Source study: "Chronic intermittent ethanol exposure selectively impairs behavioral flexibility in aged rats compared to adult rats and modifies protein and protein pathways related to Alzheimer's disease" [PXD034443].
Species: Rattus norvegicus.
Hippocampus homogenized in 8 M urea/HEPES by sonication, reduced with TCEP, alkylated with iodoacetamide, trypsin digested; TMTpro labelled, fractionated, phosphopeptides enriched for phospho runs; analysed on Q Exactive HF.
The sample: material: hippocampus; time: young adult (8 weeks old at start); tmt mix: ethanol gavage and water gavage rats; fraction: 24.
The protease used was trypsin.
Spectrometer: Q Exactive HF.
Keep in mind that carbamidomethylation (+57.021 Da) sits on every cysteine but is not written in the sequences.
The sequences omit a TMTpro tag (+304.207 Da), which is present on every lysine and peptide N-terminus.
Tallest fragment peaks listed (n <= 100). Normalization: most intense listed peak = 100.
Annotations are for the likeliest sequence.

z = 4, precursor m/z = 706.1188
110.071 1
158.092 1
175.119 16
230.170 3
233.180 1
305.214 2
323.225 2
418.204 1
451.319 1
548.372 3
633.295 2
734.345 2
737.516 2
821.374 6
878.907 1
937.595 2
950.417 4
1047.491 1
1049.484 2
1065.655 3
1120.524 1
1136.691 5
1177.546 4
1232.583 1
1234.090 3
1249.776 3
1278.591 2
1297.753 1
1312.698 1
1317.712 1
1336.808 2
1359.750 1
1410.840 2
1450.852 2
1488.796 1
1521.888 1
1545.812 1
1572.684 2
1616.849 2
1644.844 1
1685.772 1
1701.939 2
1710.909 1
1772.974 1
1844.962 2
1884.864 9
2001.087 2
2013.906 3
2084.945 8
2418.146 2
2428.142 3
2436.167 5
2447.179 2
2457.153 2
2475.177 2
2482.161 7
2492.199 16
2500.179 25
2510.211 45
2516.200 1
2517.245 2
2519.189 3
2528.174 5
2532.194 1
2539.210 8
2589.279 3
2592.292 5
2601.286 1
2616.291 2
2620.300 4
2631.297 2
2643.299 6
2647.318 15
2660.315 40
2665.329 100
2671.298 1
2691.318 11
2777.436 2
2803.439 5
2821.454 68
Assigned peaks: none
Call: unknown
Neutral mass: 2820.446 Da